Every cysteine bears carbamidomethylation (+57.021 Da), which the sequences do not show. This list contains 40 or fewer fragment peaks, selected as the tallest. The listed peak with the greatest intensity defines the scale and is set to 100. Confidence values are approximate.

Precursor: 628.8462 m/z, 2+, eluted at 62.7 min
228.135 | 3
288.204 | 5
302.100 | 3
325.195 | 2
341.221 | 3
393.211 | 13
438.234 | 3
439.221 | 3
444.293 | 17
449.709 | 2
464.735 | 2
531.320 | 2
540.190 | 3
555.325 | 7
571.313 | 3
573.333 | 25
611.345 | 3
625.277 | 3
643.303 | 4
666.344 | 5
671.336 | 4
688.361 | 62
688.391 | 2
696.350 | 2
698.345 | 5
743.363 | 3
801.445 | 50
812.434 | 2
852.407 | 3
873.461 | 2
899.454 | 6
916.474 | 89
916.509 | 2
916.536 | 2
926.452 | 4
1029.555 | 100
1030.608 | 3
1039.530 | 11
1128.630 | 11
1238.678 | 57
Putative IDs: {"QVLDLDEGVIR": 0.99}
Molecular formula: C54H93N15O19
Calculated monoisotopic mass: 1255.6772 Da
Error: +0.5 ppm
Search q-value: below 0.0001
Protein: Complement component c3b, tandem duplicate 2 (LOC116065646, A0A8C9XMR8)
Annotation: b2 = 228.135 | y2 = 288.204 | internal DEG = 302.100 | b3 = 341.221 | b4-H2O = 438.234 | b4-NH3 = 439.221 | y4 = 444.293 | y5-H2O = 555.325 | y5 = 573.333 | b6-H2O = 666.344 | y6-NH3 = 671.336 | y6 = 688.361 | y7 = 801.445 | b8-H2O = 852.407 | y8-NH3 = 899.454 | y8 = 916.474 | y9 = 1029.555 | y10 = 1128.630

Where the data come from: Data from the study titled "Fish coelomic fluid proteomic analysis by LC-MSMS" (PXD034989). The proteins underwent trypsin digestion. The experiment used timsTOF Pro as its mass spectrometer.